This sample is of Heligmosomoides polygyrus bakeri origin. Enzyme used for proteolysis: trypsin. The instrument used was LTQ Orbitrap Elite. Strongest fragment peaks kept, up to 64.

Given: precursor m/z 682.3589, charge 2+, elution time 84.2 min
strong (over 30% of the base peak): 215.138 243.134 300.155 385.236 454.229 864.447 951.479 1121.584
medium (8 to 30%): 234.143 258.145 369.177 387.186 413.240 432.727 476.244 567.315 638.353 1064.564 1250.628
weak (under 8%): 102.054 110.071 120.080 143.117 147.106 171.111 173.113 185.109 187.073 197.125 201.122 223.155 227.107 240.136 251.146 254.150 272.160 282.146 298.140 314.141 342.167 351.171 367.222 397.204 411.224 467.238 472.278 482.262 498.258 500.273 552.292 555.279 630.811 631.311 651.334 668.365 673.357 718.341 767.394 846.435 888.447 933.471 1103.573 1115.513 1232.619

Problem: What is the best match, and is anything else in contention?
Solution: LEGLSPEAIGYSK
Certainty: very high, 99%
Lower-ranked matches: none close

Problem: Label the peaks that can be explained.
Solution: 102.05 [Imm-E]; 187.07 [int EG]; 201.12 [int LS]; 215.14 [a2]; 234.14 [y2]; 240.14 [int GLS-H2O]; 243.13 [b2]; 258.15 [int GLS]; 272.16 [a3]; 282.15 [b3-H2O]; 298.14 [int PEA]; 300.16 [b3]; 387.19 [int EGLS]; 411.22 [int PEAI]; 413.24 [b4]; 432.73 [y8²⁺]; 454.23 [y4]; 467.24 [y9-H2O²⁺]; 472.28 [a5]; 476.24 [y9²⁺]; 482.26 [b5-H2O]; 500.27 [b5]; 552.29 [y11-H2O²⁺]; 567.32 [y5]; 631.31 [int PEAIGY]; 638.35 [y6]; 673.36 [parent-H2O²⁺]; 767.39 [y7]; 846.44 [y8-H2O]; 864.45 [y8]; 933.47 [y9-H2O]; 951.48 [y9]; 1064.56 [y10]; 1103.57 [y11-H2O]; 1121.58 [y11]; 1232.62 [y12-H2O]; 1250.63 [y12]

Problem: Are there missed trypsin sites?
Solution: No missed sites.

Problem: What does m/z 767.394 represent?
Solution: m/z 767.394 is due to y7, that is, the last 7 residues (EAIGYSK), charge 1+.